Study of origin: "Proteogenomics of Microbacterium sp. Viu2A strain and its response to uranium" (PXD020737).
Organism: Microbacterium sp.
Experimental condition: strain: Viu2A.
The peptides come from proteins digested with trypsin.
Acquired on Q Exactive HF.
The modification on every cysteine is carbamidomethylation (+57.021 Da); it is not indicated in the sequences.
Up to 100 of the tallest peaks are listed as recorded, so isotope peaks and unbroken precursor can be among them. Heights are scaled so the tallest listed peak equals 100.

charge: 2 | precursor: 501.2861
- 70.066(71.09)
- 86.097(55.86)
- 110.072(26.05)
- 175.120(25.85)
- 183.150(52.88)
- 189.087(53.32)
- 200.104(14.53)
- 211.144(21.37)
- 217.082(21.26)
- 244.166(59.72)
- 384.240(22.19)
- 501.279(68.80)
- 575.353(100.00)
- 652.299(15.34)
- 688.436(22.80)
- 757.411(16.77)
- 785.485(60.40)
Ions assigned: 175.12 y1, 575.35 y5, 688.44 y6, 785.49 y7, 217.08 b2, 384.24 y7-H2O^2, 189.09 a2, 183.15 int. PL-CO, 211.14 int. PL, 70.07 imm(P), 86.10 imm(L/I)
Candidate sequences: {"SEPLTVSIR": 0.99}
Chemical formula: C43H76N12O15 | Calculated monoisotopic mass: 1000.5553 Da | Error: +2.3 ppm | Intensity explained: 72% | Backbone bonds with an ion: 4 of 8 | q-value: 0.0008